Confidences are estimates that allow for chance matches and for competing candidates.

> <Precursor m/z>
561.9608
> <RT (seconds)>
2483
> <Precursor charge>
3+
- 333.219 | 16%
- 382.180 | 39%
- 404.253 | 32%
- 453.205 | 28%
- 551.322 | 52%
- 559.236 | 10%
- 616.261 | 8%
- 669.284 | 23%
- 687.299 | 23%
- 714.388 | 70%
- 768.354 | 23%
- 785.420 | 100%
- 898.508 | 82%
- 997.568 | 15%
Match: GLGDTDQVLAYFAVSK
Confidence: 99%
Also possible: none
Modified residues: none
Precursor mass error: +5.3 ppm
Explained intensity: 93%
Bond coverage: 8 of 15
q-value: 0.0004
Observed mass: 1682.861 Da
Order not fixed by the main ion series: G1-D6, V14-K16
Fragment assignments: 785.420 y7+; 898.508 y8+; 714.388 y6+; 551.322 y5+; 382.180 int(AYF); 404.253 y4+; 687.299 b7+; 768.354 b8-H2O+; 669.284 b7-H2O+; 333.219 y3+; 997.568 y9+; 559.236 b6+

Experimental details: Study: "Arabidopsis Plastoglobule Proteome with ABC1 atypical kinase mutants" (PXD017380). The sample was prepared from Arabidopsis thaliana. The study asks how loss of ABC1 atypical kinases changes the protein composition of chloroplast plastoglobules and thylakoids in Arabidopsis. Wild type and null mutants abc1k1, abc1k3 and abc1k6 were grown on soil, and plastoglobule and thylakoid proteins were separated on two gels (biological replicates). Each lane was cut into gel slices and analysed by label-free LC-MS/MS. Experimental condition: strain: Col-0; time: 2.5 weeks growth; medium: soil, 16 hour photoperiod. The sample was digested using trypsin. Data were collected on Q Exactive.